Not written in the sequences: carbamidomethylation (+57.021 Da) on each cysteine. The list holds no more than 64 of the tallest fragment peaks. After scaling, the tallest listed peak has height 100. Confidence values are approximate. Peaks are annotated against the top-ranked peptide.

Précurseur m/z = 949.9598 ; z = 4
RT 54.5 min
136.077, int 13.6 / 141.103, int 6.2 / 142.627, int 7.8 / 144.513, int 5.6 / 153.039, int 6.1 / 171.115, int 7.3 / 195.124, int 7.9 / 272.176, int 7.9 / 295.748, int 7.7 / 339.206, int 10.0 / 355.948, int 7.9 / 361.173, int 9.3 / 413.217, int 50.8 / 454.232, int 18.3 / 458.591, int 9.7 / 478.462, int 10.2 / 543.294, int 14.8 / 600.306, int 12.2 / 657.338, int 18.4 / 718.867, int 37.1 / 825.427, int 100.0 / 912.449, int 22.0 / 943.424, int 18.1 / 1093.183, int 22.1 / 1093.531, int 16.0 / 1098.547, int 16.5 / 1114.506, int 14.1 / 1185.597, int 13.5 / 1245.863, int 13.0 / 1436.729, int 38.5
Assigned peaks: 272.176 [y(2) +PR], 543.294 [y(5) +PSS], 600.306 [y(6) +G], 657.338 [y(7) +G], 825.427 [y(9) +PA], 413.217 [y(9)²⁺], 912.449 [y(10) +S], 1098.547 [y(12) +DA], 1436.729 [y(15) +PLQ], 718.867 [y(15)²⁺], 339.206 [internal QPL], 454.232 [internal PLQD], 136.077 [immonium Y]
Matches:
  (+42.01)-LMSQPLMETCHSVGAAYLESLPLQDASPAGGPSSPR (confidence 0.60)
Neutral mass: 3795.810 Da

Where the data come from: Organism(s): Homo sapiens. The technique used to fragment the peptides was HCD.